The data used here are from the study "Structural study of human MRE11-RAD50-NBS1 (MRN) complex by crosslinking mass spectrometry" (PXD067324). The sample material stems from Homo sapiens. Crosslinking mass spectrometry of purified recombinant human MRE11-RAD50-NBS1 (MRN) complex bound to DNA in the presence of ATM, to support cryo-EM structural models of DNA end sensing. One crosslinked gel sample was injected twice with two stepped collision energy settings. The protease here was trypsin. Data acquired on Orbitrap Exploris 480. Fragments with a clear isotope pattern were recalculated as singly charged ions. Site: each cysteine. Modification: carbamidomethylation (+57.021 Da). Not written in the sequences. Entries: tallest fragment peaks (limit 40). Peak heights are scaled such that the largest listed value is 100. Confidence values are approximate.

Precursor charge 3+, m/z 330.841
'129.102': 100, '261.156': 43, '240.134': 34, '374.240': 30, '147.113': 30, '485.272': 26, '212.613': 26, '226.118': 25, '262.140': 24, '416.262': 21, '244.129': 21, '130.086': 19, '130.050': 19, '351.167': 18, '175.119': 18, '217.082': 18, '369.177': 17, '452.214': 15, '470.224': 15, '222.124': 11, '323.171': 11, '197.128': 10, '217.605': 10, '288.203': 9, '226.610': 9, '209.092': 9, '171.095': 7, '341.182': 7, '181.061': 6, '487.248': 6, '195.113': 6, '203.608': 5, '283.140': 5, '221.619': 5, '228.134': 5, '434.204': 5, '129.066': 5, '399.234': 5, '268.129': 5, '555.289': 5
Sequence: Q[Deamidated]KETELNK 0.80; else something unlisted 0.20
Neutral mass: 989.501 Da
Fragment matches:
147.113 y1 +K
261.156 y2 +N
374.240 y3 +L
129.102 y1-H2O
130.086 y1-NH3
244.129 y2-NH3
485.272 y4-H2O
240.134 b2-H2O
369.177 b3-H2O
470.224 b4-H2O